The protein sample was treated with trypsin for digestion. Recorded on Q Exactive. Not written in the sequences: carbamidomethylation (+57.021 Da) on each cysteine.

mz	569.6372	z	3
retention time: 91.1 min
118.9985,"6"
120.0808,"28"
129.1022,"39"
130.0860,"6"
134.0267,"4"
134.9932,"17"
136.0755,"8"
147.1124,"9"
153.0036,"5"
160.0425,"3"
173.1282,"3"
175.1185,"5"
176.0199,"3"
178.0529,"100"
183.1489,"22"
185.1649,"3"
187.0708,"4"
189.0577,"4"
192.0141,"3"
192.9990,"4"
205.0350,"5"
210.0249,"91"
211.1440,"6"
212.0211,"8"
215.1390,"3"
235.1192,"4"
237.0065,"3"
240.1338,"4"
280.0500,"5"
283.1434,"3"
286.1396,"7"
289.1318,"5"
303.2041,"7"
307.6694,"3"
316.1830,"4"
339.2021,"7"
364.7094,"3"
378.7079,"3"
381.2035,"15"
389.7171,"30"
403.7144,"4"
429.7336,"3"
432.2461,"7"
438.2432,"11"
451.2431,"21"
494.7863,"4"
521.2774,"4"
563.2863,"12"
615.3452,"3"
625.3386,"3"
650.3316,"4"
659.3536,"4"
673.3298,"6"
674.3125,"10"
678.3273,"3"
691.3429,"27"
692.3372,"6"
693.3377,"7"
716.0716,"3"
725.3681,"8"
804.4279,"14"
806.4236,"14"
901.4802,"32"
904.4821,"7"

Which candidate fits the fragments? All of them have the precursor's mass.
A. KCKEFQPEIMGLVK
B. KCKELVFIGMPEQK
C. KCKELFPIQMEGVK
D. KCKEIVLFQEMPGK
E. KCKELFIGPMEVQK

Final answer: C, KCKELFPIQMEGVK. b and y ions matched to peaks: 3 for A, 3 for B, 12 for C, 3 for D and 7 for E.

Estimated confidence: 0.99
Identified fragments:
| m/z | ion |
|---|---|
| 147.1124 | y1 |
| 303.2041 | y3 |
| 432.2461 | y4 |
| 563.2863 | y5 |
| 691.3429 | y6 |
| 804.4279 | y7 |
| 901.4802 | y8 |
| 451.2431 | y8++ |
| 289.1318 | b2 |
| 659.3536 | b5 |
| 806.4236 | b6 |
| 403.7144 | b6++ |
| 129.1022 | y1-H2O |
| 130.0860 | y1-NH3 |
| 673.3298 | y6-H2O |
| 674.3125 | y6-NH3 |
| 286.1396 | EGV internal |
| 339.2021 | PIQ internal |
| 120.0808 | F immonium |